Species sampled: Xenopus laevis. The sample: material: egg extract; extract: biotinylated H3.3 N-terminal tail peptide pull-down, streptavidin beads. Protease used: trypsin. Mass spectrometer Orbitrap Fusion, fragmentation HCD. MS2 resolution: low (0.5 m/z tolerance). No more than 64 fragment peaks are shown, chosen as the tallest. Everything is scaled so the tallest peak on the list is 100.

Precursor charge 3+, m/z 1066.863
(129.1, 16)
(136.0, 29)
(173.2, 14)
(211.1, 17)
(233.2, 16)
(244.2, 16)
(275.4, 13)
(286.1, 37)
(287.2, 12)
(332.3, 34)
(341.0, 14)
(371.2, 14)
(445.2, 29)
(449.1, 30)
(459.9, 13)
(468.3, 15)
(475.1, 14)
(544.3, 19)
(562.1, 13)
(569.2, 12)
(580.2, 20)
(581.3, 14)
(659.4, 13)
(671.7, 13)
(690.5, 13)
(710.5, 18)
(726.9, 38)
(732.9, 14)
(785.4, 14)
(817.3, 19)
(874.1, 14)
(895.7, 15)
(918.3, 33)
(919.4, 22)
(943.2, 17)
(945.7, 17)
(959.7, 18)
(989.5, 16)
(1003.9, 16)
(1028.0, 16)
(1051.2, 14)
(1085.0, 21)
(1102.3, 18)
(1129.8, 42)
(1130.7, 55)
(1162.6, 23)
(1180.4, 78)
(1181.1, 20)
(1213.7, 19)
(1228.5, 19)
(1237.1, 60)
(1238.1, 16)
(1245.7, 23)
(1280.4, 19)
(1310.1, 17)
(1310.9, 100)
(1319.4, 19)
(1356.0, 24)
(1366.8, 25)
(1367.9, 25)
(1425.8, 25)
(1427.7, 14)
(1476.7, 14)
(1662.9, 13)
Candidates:
1) DTSYLFITGPDVVKSVTNEDVTQEDLGGAK, very likely, 90%
Mods: none
Formula: C139H220N34O52
Theoretical neutral mass: 3197.5616 Da
Explained intensity: 40%
Bonds covered: 12 of 29
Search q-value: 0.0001
Ions assigned: y(4) = 332.3 | y(5) = 445.2 | y(8) = 817.3 | y(9) = 918.3 | y(9)^2 = 459.9 | y(14) = 1476.7 | y(16) = 1662.9 | y(18)^2 = 945.7 | y(22)^2 = 1129.8 | y(23)^2 = 1180.4 | y(24)^2 = 1237.1 | y(25)^2 = 1310.1 | y(25)^3 = 874.1 | y(26)^2 = 1366.8 | b(5) = 580.2 | y(1)-18 = 129.1 | b(3)-18 = 286.1 | b(4)-18 = 449.1 | b(5)-18 = 562.1 | immonium Y = 136.0 | y(9)+i = 919.4